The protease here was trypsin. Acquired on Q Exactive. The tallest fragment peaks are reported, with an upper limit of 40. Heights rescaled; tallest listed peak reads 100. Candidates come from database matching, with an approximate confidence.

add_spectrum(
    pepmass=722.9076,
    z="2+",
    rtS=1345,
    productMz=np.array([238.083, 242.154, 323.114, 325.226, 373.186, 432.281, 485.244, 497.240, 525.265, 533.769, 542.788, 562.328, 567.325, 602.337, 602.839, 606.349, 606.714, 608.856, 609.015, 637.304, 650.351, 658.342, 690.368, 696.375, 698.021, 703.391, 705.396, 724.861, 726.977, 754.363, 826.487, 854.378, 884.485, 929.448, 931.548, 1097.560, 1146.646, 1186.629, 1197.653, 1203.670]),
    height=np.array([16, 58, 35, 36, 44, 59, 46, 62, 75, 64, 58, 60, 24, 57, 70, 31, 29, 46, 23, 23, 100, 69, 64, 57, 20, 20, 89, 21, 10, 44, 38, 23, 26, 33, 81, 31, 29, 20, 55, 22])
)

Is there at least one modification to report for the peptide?
No modifications to list.

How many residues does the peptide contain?
It contains 13 residues.

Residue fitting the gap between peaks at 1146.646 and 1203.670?
The gap equals 57.024 and corresponds to glycine (G), which has a residue mass of 57.021.

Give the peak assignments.
m/z 432.281: y4+
m/z 690.368: y6+ +EE
m/z 931.548: y8+ +KI
m/z 1146.646: y10+ +SQ
m/z 1203.670: y11+ +G
m/z 602.337: y11++
m/z 242.154: b2+ +LQ
m/z 884.485: b8+
m/z 542.788: b10++ +EA
m/z 1197.653: b11+ +I
m/z 1186.629: y11-NH3+
m/z 497.240: b5-NH3+
m/z 602.839: y11++ iso1

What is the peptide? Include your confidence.
1. LQGSQKIEEAITK (confidence 99%)

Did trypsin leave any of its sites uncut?
Missed after K6; count 1.

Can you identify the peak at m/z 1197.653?
At m/z 1197.653 the ion is b11+, which denotes the first 11 residues (LQGSQKIEEAI), charge 1+.

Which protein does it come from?
NADH:ubiquinone oxidoreductase 24 kD subunit (CHLRE_10g450400v5, Q6V9B3), residues 153 to 165.

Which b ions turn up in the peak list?
b2, b8, b10 and b11.